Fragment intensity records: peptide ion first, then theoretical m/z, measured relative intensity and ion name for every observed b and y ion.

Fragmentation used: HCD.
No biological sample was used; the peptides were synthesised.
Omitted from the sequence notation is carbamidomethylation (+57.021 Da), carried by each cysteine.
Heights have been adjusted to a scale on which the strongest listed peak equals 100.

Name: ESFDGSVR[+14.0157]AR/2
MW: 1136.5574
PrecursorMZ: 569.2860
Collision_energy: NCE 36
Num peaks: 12
175.119 11 y1
217.082 4 b2
246.156 5 y2
330.201 100 y6^2
387.714 3 y7^2
461.249 6 y8^2
504.765 17 y9^2
659.395 3 y6
774.422 2 y7
892.416 1 b8
921.490 1 y8
963.453 2 b9

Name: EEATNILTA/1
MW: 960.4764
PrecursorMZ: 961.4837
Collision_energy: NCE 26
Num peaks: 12
191.103 1 y2
259.092 7 b2
304.187 4 y3
330.130 14 b3
431.177 8 b4
531.314 2 y5
545.220 28 b5
632.361 1 y6
658.304 100 b6
703.398 2 y7
771.388 36 b7
872.436 14 b8

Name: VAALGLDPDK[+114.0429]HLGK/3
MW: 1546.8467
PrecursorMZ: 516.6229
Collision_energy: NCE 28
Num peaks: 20
147.113 3 y1
171.113 72 b2
204.134 12 y2
242.150 49 b3
317.218 9 y3
355.234 7 b4
454.277 6 y4
454.751 72 y7^2
512.265 25 y8^2
568.807 13 y9^2
597.317 100 y10^2
653.859 53 y11^2
689.378 97 y12^2
696.415 11 y5
724.896 62 y13^2
811.442 5 y6
908.495 67 y7
1023.522 33 y8
1136.606 4 y9
1193.627 11 y10

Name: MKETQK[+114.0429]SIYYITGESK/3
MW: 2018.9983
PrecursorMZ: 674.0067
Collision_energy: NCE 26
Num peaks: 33
147.113 6 y1
234.145 11 y2
260.143 7 b2
363.187 2 y3
389.185 4 b3
399.206 2 y7^2
420.209 12 y4
430.718 8 b6^2
474.234 18 b7^2
480.737 10 y8^2
490.233 5 b4
521.257 43 y5
530.776 19 b8^2
580.795 3 y10^2
612.308 22 b9^2
618.292 10 b5
634.341 53 y6
693.840 16 b10^2
701.864 4 y11^2
750.382 7 b11^2
797.404 67 y7
800.906 3 b12^2
816.417 5 y13^2
860.429 10 b6
880.939 8 y14^2
944.986 5 y15^2
947.461 16 b7
960.467 100 y8
1060.546 17 b8
1073.551 14 y9
1160.583 9 y10
1223.609 5 b9
1386.672 2 b10

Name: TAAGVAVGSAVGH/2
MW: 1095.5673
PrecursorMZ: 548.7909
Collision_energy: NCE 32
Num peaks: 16
156.077 53 y1
173.092 64 b2
213.098 51 y2
244.129 19 b3
301.151 36 b4
312.167 25 y3
383.204 12 y4
400.219 17 b5
470.236 13 y5
471.256 12 b6
527.257 78 y6
626.326 47 y7
697.363 100 y8
796.431 12 y9
853.453 31 y10
924.490 35 y11

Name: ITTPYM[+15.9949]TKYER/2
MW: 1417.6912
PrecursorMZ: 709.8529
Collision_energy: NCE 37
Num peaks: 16
175.119 49 y1
215.139 31 b2
304.162 12 y2
348.687 4 y5^2
422.205 20 y6^2
467.225 41 y3
503.737 31 y7^2
552.263 100 y8^2
595.320 39 y4
602.787 16 y9^2
696.367 75 y5
843.403 41 y6
1006.466 27 y7
1103.519 51 y8
1204.567 8 y9
1305.614 2 y10

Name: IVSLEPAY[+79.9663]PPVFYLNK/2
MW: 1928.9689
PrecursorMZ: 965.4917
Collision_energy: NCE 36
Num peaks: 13
147.113 6 y1
213.160 33 b2
261.156 20 y2
300.192 31 b3
374.240 11 y3
537.303 13 y4
684.372 28 y5
694.836 19 y11^2
880.493 13 y7
977.545 100 y8
1220.575 7 y9
1291.612 4 y10
1388.665 20 y11

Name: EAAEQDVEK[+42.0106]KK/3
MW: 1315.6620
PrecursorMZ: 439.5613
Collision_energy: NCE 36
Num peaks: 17
147.113 30 y1
201.087 59 b2
223.160 6 y3^2
272.124 4 b3
275.208 50 y2
287.682 4 y4^2
337.216 38 y5^2
394.729 23 y6^2
445.313 84 y3
458.759 11 y7^2
523.280 12 y8^2
558.798 14 y9^2
574.356 100 y4
673.424 51 y5
788.451 67 y6
916.510 15 y7
1045.552 3 y8